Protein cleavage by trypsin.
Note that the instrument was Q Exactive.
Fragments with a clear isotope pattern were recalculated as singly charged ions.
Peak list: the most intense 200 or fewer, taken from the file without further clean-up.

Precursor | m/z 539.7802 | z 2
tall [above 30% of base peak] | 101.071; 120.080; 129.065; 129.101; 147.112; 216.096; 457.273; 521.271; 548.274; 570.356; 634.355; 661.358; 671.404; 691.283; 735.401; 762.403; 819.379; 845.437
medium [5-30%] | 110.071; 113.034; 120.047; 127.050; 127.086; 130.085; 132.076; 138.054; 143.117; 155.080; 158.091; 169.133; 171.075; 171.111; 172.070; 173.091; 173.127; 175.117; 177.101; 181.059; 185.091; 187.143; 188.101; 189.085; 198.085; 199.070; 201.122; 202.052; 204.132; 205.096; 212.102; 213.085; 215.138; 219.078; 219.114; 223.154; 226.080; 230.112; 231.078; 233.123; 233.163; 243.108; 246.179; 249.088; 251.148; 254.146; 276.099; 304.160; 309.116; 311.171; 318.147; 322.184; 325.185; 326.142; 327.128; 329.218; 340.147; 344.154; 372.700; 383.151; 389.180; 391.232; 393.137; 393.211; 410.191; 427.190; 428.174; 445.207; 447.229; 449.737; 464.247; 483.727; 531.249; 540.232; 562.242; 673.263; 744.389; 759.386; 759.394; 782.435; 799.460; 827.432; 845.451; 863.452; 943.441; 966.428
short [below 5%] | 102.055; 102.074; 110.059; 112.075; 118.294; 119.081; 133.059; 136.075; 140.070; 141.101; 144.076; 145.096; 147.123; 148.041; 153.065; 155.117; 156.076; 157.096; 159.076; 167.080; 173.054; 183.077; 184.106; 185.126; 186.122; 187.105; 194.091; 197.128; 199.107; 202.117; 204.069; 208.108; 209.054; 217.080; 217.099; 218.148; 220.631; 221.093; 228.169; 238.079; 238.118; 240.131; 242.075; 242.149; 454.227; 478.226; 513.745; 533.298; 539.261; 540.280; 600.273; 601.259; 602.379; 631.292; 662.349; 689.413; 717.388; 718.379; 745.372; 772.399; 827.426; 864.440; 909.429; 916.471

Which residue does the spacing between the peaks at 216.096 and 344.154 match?
Taking the difference yields 128.058, in agreement with glutamine (Q), residue mass 128.059.

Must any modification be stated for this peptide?
Yep: oxidation on M8.

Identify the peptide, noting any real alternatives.
TNQTIGAM(ox)VK (firm)

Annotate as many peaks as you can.
* 521.271 = y5
* 129.101 = y1-H2O
* 457.273 = y5-CH4SO
* 216.096 = b2
* 101.071 = immonium Q
* 634.355 = y6
* 671.404 = y7-CH4SO
* 147.112 = y1
* 570.356 = y6-CH4SO
* 735.401 = y7
* 130.085 = y1-NH3
* 199.070 = b2-NH3
* 276.099 = int. GAM(ox)
* 845.451 = y8-H2O
* 246.179 = y2
* 393.211 = y3
* 344.154 = b3
* 318.147 = int. AM(ox)V
* 327.128 = b3-NH3
* 326.142 = b3-H2O
* 329.218 = y3-CH4SO
* 428.174 = b4-NH3
* 799.460 = y8-CH4SO
* 427.190 = b4-H2O
* 188.101 = a2
* 464.247 = y4
* 198.085 = b2-H2O
* 389.180 = int. IGAM(ox)
* 863.452 = y8
* 228.169 = y2-H2O
* 217.099 = b2+i
* 242.149 = int. IGA
* 717.388 = y7-H2O
* 718.379 = y7-NH3
* 102.074 = immonium Q+i